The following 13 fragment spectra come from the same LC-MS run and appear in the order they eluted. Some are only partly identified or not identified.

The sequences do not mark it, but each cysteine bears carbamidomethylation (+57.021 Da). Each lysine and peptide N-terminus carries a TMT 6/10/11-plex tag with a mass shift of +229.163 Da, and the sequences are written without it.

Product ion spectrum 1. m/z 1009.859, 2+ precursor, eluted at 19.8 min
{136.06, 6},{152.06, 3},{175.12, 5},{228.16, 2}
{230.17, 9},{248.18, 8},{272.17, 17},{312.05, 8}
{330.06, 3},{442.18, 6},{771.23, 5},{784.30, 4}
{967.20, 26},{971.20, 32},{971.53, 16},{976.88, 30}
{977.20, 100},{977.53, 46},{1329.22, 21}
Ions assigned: -
Best match: unknown

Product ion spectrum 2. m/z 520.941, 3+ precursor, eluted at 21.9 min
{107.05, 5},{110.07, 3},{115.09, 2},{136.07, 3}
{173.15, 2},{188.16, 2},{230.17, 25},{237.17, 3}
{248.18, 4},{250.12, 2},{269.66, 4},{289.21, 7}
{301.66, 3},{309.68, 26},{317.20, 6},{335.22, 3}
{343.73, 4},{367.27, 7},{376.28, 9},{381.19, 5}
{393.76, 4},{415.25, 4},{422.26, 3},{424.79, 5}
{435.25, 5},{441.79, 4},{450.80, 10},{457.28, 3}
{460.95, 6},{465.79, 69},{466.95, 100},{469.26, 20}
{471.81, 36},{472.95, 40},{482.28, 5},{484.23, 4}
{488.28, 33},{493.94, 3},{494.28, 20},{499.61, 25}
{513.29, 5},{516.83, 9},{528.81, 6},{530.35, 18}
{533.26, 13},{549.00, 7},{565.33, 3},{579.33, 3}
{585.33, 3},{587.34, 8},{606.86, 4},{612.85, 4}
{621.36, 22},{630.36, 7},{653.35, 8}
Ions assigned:
| m/z | ion |
|---|---|
| 376.28 | y1 +K |
| 237.17 | y2^2 +P |
| 530.35 | y3 +G |
| 343.73 | y4^2 +R |
| 465.79 | y6^2 +PF |
| 317.20 | b1 +S |
| 335.22 | y4-NH3^2 |
| 457.28 | y6-NH3^2 |
| 533.26 | b3-H3PO4 |
| 289.21 | a1 |
| 488.28 | parent-H3PO4^3 |
| 499.61 | parent-CH4SO^3 |
| 230.17 | cleaved tag |
Best match: SM[Oxidation]S[Phospho]PFRGPK, probability 98%
Monoisotopic mass: 1559.7937 Da; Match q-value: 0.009; Taxon: Homo sapiens

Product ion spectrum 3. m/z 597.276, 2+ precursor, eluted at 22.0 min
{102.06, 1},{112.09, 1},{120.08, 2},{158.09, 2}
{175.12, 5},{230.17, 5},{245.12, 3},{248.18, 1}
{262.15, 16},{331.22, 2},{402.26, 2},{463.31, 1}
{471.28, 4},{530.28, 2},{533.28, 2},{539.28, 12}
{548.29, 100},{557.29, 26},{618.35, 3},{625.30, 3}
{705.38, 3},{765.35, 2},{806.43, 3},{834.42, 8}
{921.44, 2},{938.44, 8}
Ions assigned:
| m/z | ion |
|---|---|
| 175.12 | y1 +R |
| 262.15 | y2 +S |
| 625.30 | y5 +FSE |
| 331.22 | b1 +T |
| 402.26 | b2 +A |
| 158.09 | y1-NH3 |
| 245.12 | y2-NH3 |
| 765.35 | y7-H3PO4 |
| 471.28 | b3-H3PO4 |
| 618.35 | b4-H3PO4 |
| 705.38 | b5-H3PO4 |
| 834.42 | b6-H3PO4 |
| 548.29 | parent-H3PO4^2 |
| 102.06 | E immonium |
| 112.09 | R-NH3 immonium |
| 120.08 | F immonium |
| 230.17 | cleaved tag |
Best match: TAS[Phospho]FSESR, probability 98%
Monoisotopic mass: 1192.5328 Da; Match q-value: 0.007; Taxon: Homo sapiens

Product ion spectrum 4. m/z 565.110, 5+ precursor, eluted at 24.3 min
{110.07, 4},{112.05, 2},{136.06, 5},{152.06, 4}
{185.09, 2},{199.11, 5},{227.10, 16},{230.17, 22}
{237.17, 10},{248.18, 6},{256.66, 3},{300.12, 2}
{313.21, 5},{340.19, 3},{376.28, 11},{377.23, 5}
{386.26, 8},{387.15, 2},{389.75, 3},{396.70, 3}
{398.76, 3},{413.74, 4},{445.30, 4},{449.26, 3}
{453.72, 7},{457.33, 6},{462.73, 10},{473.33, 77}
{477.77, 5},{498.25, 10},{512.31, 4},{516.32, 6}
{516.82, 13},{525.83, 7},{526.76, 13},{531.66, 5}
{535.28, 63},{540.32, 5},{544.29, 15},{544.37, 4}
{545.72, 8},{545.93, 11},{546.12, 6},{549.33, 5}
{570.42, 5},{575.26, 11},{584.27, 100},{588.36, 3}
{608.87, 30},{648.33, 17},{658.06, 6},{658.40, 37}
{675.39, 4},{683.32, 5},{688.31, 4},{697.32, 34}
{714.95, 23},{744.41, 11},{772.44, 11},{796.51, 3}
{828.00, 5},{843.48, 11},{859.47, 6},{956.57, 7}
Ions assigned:
| m/z | ion |
|---|---|
| 376.28 | y1 +K |
| 473.33 | y2 +P |
| 237.17 | y2^2 |
| 588.36 | y3 +D |
| 675.39 | y4 +S |
| 772.44 | y5 +P |
| 859.47 | y6 +S |
| 608.87 | y7^2 +K |
| 658.40 | y8^2 +V |
| 714.95 | y9^2 +I |
| 828.00 | y11^2 +PE |
| 462.73 | b6^2 |
| 498.25 | b7^2 +A |
| 526.76 | b8^2 +G |
| 584.27 | b9^2 +D |
| 697.32 | b11^2 +PE |
| 512.31 | b3-H3PO4 |
| 256.66 | b3-H3PO4^2 |
| 313.21 | b4-H3PO4^2 |
| 396.70 | b5-H2O^2 |
| 413.74 | b6-H3PO4^2 |
| 453.72 | b6-H2O^2 |
| 449.26 | b7-H3PO4^2 |
| 477.77 | b8-H3PO4^2 |
| 535.28 | b9-H3PO4^2 |
| 575.26 | b9-H2O^2 |
| 648.33 | b11-H3PO4^2 |
| 185.09 | internal-SP |
| 199.11 | internal-PE-CO |
| 227.10 | internal-PE |
| 300.12 | internal-PSD |
| 340.19 | internal-PEI |
| 387.15 | internal-SPSD |
| 445.30 | internal-KS |
| 457.33 | internal-VK |
| 544.37 | internal-VKS |
| 570.42 | internal-IVK |
| 796.51 | internal-PEIVK |
| 230.17 | cleaved tag |
Best match: RGS[Phospho]LSNAGDPEIVKSPSDPK, probability 90%; alternatively RGSLS[Phospho]NAGDPEIVKSPSDPK, probability 5%
Too few site-determining ions to place the modification firmly.
Monoisotopic mass: 2820.4991 Da; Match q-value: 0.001; Taxon: Homo sapiens

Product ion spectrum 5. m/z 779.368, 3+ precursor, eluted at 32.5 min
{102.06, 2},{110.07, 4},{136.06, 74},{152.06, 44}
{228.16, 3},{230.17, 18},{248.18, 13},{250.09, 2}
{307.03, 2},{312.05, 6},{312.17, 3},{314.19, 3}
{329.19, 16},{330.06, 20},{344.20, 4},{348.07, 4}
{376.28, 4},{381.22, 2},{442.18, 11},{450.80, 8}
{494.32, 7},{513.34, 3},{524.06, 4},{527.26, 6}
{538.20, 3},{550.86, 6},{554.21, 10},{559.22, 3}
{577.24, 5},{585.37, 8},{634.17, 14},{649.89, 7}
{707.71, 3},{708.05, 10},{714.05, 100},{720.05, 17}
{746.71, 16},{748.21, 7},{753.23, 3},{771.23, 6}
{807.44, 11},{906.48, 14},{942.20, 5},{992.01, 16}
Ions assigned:
| m/z | ion |
|---|---|
| 329.19 | y3 +PGR |
| 450.80 | b4^2 |
| 494.32 | b5^2 +S |
| 550.86 | b6^2 +I |
| 312.17 | y3-NH3 |
| 527.26 | y5-H3PO4 |
| 585.37 | b7-H3PO4^2 |
| 649.89 | b8-H3PO4^2 |
| 807.44 | b11-H3PO4^2 |
| 746.71 | parent-H3PO4^3 |
| 102.06 | E immonium |
| 230.17 | cleaved tag |
Best match: LKAESIS[Phospho]EEADS[Phospho]EPGR, probability 90%
Monoisotopic mass: 2335.0751 Da; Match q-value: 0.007; Taxon: Homo sapiens

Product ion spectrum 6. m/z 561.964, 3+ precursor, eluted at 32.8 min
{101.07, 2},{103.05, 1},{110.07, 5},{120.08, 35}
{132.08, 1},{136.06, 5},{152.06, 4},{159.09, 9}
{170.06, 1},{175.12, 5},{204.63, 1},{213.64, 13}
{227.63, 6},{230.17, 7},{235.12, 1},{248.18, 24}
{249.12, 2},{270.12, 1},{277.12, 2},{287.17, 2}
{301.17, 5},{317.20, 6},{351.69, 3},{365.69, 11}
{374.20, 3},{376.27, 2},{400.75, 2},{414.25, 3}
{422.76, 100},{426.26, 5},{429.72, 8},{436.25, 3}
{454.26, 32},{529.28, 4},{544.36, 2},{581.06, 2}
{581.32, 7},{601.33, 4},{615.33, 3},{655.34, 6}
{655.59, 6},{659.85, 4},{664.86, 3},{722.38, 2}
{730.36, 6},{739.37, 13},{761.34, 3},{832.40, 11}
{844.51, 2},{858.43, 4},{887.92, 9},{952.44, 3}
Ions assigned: -
Best match: unknown

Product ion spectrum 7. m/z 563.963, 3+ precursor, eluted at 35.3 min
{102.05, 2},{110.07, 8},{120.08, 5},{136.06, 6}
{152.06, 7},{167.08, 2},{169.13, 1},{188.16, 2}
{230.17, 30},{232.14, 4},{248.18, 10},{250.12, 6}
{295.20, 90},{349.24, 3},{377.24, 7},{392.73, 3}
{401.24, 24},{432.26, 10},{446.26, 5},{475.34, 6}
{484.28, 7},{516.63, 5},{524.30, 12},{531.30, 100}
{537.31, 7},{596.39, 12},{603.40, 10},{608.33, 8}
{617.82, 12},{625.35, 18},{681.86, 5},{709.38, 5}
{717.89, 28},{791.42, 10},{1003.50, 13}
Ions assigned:
| m/z | ion |
|---|---|
| 295.20 | y3^2 +GRK |
| 401.24 | y5^2 +PD |
| 377.24 | b1 +F |
| 524.30 | b2 +F |
| 625.35 | b3 +T |
| 392.73 | y5-NH3^2 |
| 484.28 | y7-H3PO4^2 |
| 608.33 | y9-H3PO4^2 |
| 791.42 | b5-H3PO4 |
| 1003.50 | b7-H3PO4 |
| 349.24 | a1 |
| 531.30 | parent-H3PO4^3 |
| 120.08 | F immonium |
| 230.17 | cleaved tag |
Best match: FFTPS[Phospho]PDGRK, probability 70%

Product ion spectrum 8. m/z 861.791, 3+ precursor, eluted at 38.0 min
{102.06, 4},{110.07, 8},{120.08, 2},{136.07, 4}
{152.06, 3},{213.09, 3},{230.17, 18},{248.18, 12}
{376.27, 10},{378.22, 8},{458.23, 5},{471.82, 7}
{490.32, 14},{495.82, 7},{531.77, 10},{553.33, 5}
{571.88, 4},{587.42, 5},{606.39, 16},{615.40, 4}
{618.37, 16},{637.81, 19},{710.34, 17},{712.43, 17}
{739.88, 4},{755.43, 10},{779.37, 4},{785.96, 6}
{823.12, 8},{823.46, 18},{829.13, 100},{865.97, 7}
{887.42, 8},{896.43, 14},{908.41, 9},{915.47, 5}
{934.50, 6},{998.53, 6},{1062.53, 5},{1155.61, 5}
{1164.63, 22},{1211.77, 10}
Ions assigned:
| m/z | ion |
|---|---|
| 376.27 | y1 +K |
| 490.32 | y2 +N |
| 618.37 | y3 +Q |
| 755.43 | y4 +H |
| 378.22 | y4^2 |
| 915.47 | y5 +C |
| 458.23 | y5^2 |
| 1062.53 | y6 +F |
| 531.77 | y6^2 |
| 637.81 | y8^2 +PD |
| 587.42 | b1 +K |
| 471.82 | b4^2 +LIE |
| 571.88 | b6^2 +SL |
| 1211.77 | b7-H3PO4 |
| 606.39 | b7-H3PO4^2 |
| 712.43 | b9-H3PO4^2 |
| 785.96 | b10-H3PO4^2 |
| 865.97 | b11-H3PO4^2 |
| 934.50 | b12-H3PO4^2 |
| 998.53 | b13-H3PO4^2 |
| 829.13 | parent-H3PO4^3 |
| 213.09 | internal-PD |
| 102.06 | E immonium |
| 110.07 | H immonium |
| 120.08 | F immonium |
| 230.17 | cleaved tag |
Best match: KLIESLS[Phospho]PDFCHQNK, probability 98%
Monoisotopic mass: 2582.3536 Da; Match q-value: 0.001; Taxon: Homo sapiens

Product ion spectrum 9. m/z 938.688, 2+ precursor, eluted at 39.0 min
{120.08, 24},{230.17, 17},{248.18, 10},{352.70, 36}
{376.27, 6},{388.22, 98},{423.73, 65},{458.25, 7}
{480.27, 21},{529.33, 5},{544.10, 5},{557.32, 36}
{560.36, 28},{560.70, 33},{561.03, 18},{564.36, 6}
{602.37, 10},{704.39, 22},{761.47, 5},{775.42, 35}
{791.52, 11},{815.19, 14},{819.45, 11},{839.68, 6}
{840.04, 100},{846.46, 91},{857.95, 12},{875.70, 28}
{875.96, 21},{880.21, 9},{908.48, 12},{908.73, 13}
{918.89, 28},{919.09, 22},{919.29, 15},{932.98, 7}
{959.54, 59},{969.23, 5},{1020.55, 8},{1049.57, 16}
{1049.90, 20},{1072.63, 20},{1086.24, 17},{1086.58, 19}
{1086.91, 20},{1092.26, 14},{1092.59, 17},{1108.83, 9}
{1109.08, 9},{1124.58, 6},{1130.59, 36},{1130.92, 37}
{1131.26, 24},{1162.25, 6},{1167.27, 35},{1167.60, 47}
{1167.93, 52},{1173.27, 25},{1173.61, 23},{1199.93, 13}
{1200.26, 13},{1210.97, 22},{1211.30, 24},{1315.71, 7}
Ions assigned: -
Best match: not identified

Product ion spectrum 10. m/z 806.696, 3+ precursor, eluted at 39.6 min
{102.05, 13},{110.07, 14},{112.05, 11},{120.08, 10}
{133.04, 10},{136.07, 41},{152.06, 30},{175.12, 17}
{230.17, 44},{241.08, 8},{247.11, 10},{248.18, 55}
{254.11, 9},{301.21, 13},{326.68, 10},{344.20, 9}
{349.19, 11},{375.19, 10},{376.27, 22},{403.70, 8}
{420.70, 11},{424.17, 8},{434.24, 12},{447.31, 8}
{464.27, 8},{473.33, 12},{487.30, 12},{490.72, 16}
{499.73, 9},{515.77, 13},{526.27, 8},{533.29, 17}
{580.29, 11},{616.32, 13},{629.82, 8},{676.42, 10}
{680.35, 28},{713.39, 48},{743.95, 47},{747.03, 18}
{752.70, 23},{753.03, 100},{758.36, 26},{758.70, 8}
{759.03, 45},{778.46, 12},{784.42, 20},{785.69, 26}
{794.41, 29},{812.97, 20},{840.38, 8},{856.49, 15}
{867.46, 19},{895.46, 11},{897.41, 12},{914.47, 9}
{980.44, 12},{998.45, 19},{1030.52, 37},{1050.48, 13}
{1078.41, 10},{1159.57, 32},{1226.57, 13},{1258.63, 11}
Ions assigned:
| m/z | ion |
|---|---|
| 175.12 | y1 +R |
| 487.30 | y4 +VVN |
| 713.39 | y6 +PE |
| 784.42 | y7 +A |
| 301.21 | b1 +A |
| 464.27 | b2 +Y |
| 867.46 | y8-CH4SO |
| 1030.52 | y9-CH4SO |
| 1159.57 | y10-CH4SO |
| 1258.63 | y11-CH4SO |
| 533.29 | b3-H3PO4 |
| 680.35 | b4-H3PO4 |
| 840.38 | b5-H3PO4 |
| 897.41 | b6-H3PO4 |
| 998.45 | b7-H3PO4 |
| 1078.41 | b7-H2O |
| 1226.57 | b9-H3PO4 |
| 102.05 | E immonium |
| 120.08 | F immonium |
| 133.04 | C(cam) immonium |
| 230.17 | cleaved tag |
Best match: AYS[Phospho]FCGTVEYM[Oxidation]APEVVNR, probability 99%
Monoisotopic mass: 2417.0636 Da

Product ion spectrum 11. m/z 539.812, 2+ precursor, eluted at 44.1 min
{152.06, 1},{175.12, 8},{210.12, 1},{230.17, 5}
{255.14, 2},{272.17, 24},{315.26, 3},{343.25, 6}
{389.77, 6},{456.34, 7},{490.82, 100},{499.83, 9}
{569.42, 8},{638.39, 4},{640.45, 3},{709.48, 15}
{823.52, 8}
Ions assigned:
| m/z | ion |
|---|---|
| 175.12 | y1 +R |
| 272.17 | y2 +P |
| 343.25 | b1 +L |
| 456.34 | b2 +L |
| 569.42 | b3 +L |
| 640.45 | b4 +A |
| 255.14 | y2-NH3 |
| 638.39 | y6-H3PO4 |
| 709.48 | b5-H3PO4 |
| 315.26 | a1 |
| 490.82 | parent-H3PO4^2 |
| 230.17 | cleaved tag |
Best match: LLLAS[Phospho]PR, probability 95%
Monoisotopic mass: 1077.6150 Da; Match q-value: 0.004

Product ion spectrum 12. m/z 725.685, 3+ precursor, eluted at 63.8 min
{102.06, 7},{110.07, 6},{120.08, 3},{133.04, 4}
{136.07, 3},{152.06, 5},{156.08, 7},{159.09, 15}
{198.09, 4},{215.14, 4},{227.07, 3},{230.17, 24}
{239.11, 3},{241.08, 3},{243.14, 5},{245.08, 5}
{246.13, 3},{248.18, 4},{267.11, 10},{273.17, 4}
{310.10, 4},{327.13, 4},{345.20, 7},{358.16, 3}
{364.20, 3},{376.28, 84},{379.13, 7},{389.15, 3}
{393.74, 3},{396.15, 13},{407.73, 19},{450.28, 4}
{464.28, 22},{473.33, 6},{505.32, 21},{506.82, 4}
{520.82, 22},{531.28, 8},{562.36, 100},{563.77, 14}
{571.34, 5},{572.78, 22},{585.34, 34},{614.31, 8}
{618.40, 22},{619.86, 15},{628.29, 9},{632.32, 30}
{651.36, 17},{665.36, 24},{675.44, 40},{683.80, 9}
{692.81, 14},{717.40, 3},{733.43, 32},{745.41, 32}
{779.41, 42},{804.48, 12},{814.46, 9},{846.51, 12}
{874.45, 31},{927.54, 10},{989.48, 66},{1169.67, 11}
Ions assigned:
| m/z | ion |
|---|---|
| 376.28 | y1 +K |
| 562.36 | y2 +W |
| 675.44 | y3 +L |
| 804.48 | y4 +E |
| 345.20 | b1 +D |
| 531.28 | b2 +W |
| 632.32 | b3 +T |
| 745.41 | b4 +L |
| 874.45 | b5 +E |
| 989.48 | b6 +D |
| 273.17 | y2-NH3^2 |
| 393.74 | y4-H2O^2 |
| 614.31 | b3-H2O |
| 215.14 | internal-TL |
| 227.07 | internal-ED-H2O |
| 243.14 | internal-LE |
| 245.08 | internal-ED |
| 358.16 | internal-LED |
| 102.06 | E immonium |
| 159.09 | W immonium |
| 230.17 | cleaved tag |
Best match: DWTLEDSS[Phospho]QELWK, probability 70%; alternatively DWTLEDS[Phospho]SQELWK, probability 30%
Too few site-determining ions to place the modification firmly.
Taxon: Homo sapiens

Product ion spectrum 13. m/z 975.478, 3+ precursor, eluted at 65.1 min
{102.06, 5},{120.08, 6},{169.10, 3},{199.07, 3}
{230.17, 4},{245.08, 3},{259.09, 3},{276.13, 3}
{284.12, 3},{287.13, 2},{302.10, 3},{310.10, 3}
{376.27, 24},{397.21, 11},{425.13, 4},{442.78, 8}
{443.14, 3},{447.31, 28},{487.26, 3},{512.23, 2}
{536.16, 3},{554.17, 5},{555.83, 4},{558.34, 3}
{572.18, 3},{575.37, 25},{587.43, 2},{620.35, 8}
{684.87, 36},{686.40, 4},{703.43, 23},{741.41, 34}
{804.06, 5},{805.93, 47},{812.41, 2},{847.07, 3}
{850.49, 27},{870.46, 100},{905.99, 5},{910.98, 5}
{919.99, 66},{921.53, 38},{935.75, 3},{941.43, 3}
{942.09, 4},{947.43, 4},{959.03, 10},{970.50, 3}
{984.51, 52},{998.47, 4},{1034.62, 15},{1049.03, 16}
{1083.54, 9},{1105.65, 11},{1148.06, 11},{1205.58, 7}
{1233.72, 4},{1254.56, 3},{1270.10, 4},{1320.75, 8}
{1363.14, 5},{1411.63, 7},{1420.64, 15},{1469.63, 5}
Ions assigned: -
Best match: unknown

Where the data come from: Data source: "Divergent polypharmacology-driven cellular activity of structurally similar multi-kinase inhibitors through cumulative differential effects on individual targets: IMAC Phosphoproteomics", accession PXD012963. Taxon: Homo sapiens. The study compares two structurally related multi-kinase inhibitors, foretinib and cabozantinib, in lung cancer cells to explain their different anticancer activity. This dataset holds IMAC phosphoproteomics of H1155 cells treated with either drug or DMSO in duplicate, with all six samples combined in one TMT 6-plex pool and split into fractions. Conditions of this sample: strain: NCI-H1155; material: cells; health: lung cancer cell line; dose: 1 µM; time: 3 h; extract: IMAC phosphopeptide enrichment; tmt channels: DMSO vehicle, foretinib, cabozantinib (duplicates each). The digestion used trypsin. Tandem mass spectra were obtained on Q Exactive.